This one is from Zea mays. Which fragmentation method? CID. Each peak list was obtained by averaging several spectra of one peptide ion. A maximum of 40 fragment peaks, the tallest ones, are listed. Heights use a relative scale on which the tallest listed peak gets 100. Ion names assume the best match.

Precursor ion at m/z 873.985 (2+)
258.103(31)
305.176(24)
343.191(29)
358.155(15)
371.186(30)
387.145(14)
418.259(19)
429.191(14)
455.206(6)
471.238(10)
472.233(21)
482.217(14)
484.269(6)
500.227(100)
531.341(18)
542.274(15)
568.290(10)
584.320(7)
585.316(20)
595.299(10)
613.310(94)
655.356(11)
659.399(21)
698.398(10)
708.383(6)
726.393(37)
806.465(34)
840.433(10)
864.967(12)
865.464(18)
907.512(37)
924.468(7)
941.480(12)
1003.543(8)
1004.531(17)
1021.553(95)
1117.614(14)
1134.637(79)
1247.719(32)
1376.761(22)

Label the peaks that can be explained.
305.176 y3
418.259 y4
531.341 y5
659.399 y6
806.465 y7
907.512 y8
1021.553 y9
1134.637 y10
1247.719 y11
1376.761 y12
258.103 b3
371.186 b4
500.227 b5
613.310 b6
726.393 b7
840.433 b8
941.480 b9
1003.543 y9-H2O
1004.531 y9-NH3
1117.614 y10-NH3
482.217 b5-H2O
595.299 b6-H2O
708.383 b7-H2O
343.191 a4
472.233 a5
585.316 a6
698.398 a7
864.967 p-H2O++
865.464 p-NH3++
358.155 DIE internal
429.191 ADIE internal
471.238 DIEI internal

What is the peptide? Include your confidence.
AADIEILNTFQLLSAK - firm, 99%

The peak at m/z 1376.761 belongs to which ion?
The peak at m/z 1376.761 comes from y12, that is, the last 12 residues (EILNTFQLLSAK), charge 1+.

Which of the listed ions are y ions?
y3, y4, y5, y6, y7, y8, y9, y10, y11 and y12.